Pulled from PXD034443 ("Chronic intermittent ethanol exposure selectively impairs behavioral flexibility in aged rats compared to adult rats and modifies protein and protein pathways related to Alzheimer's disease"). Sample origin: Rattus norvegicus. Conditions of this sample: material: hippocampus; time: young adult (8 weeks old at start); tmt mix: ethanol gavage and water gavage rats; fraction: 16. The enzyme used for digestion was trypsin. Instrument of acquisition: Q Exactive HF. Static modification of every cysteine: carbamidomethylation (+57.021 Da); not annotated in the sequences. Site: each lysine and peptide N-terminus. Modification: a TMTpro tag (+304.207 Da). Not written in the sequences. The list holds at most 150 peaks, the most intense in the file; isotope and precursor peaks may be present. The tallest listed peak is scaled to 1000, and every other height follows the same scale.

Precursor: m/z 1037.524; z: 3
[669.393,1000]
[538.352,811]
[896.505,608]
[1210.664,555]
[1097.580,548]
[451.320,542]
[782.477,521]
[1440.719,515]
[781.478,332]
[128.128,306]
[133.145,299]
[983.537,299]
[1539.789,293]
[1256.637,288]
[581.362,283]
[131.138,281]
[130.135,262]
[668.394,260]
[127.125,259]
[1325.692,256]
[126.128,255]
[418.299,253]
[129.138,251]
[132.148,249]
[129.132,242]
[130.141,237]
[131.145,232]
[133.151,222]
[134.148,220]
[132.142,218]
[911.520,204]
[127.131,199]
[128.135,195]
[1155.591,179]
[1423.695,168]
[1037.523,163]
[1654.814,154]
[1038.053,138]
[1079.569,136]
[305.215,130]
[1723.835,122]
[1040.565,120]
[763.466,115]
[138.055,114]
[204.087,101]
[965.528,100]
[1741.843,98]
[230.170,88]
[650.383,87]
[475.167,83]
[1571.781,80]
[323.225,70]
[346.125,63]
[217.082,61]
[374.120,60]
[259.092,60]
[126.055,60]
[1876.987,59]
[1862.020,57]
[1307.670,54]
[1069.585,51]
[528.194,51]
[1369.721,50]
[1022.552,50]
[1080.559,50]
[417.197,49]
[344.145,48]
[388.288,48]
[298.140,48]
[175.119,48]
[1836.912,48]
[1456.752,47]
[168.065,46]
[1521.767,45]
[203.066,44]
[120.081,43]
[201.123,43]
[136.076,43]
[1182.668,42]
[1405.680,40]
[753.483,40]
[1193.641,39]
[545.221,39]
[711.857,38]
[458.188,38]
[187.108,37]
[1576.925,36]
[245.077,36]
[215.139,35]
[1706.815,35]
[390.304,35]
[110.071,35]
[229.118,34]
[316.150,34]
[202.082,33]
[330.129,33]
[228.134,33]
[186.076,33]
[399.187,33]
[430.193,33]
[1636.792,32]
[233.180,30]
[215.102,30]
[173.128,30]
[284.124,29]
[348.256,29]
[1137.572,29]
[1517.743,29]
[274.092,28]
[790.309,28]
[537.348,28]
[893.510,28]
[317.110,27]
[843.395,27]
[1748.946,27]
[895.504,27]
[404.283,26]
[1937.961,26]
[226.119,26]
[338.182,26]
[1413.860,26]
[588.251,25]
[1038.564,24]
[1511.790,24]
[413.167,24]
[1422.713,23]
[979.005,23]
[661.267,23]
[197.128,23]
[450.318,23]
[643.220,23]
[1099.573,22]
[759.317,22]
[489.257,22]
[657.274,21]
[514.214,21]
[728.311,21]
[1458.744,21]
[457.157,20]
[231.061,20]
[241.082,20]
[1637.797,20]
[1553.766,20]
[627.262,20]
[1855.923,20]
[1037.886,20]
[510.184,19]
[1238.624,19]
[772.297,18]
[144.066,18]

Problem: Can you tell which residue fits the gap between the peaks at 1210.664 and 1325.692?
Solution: A residue mass of 115.027, that of aspartate (D), matches the observed gap of 115.028.

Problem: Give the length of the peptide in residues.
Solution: The peptide has 22 residues.

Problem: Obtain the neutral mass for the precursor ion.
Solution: Neutral mass: 3109.550 Da; formula: (m/z − 1.00728) × 3.

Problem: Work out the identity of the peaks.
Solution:
m/z 669.393: y3
m/z 538.352: y2
m/z 896.505: b5
m/z 1210.664: b8
m/z 1097.580: b7
m/z 451.320: y1
m/z 782.477: y4
m/z 1440.719: b10
m/z 781.478: b4
m/z 128.128: reporter ion
m/z 133.145: reporter ion
m/z 983.537: b6
m/z 1539.789: b11
m/z 1256.637: y8
m/z 581.362: b2
m/z 131.138: reporter ion
m/z 130.135: reporter ion
m/z 668.394: b3
m/z 127.125: reporter ion
m/z 1325.692: b9
m/z 126.128: reporter ion
m/z 418.299: b1
m/z 129.138: reporter ion
m/z 132.148: reporter ion
m/z 129.132: reporter ion
m/z 130.141: reporter ion
m/z 131.145: reporter ion
m/z 133.151: reporter ion
m/z 134.148: reporter ion
m/z 132.142: reporter ion
m/z 911.520: y5
m/z 127.131: reporter ion
m/z 128.135: reporter ion
m/z 1155.591: y7
m/z 1423.695: b10-17
m/z 1037.523: precursor^3+
m/z 1654.814: b12
m/z 1079.569: b7-18
m/z 305.215: intact tag
m/z 1723.835: b13-18
m/z 1040.565: y6
m/z 763.466: b4-18
m/z 965.528: b6-18
m/z 1741.843: b13
m/z 650.383: b3-18
m/z 475.167: int(TDEE)
m/z 1571.781: y11
m/z 346.125: int(TDE)
m/z 217.082: int(TD)
m/z 374.120: int(DEE)
m/z 259.092: int(EE)
m/z 1307.670: b9-18
m/z 1069.585: a7
m/z 1369.721: y9
m/z 1022.552: y6-18
m/z 1080.559: b7-17
m/z 417.197: int(DSLT)
m/z 344.145: int(LDD)
m/z 298.140: int(SLD-18)
m/z 1836.912: b14-18
m/z 1456.752: y10
m/z 1521.767: b11-18
m/z 203.066: int(DS)
m/z 201.123: int(SL)
m/z 136.076: Y immonium
m/z 1182.668: a8
m/z 753.483: a4
m/z 1193.641: b8-17
m/z 458.188: int(NLDD)
m/z 187.108: int(DV-28)
m/z 245.077: int(DE)
m/z 215.139: int(LT)
m/z 390.304: a1
m/z 229.118: int(LD)
m/z 316.150: int(SLD)
m/z 202.082: int(SN)
m/z 330.129: int(DDV)
m/z 228.134: int(NL)
m/z 430.193: int(LDSN)
m/z 1636.792: b12-18
m/z 215.102: int(DV)
m/z 173.128: int(SL-28)
m/z 1137.572: y7-18
m/z 893.510: y5-18
m/z 317.110: int(DSN)
m/z 1937.961: b15-18
m/z 1511.790: a11
m/z 1422.713: b10-18
m/z 197.128: int(LT-18)
m/z 231.061: int(DD)
m/z 241.082: int(EE-18)
m/z 1637.797: b12-18 13C
m/z 1553.766: y11-18
m/z 1238.624: y8-18

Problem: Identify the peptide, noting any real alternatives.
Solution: LYSLDSNLDDVDSLTDEEIMSK
Certainty: 0.99

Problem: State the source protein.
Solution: Synaptotagmin-17 (Syt17, Q62807), residues 161 to 182.

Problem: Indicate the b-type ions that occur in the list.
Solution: b1, b2, b3, b4, b5, b6, b7, b8, b9, b10, b11, b12 and b13.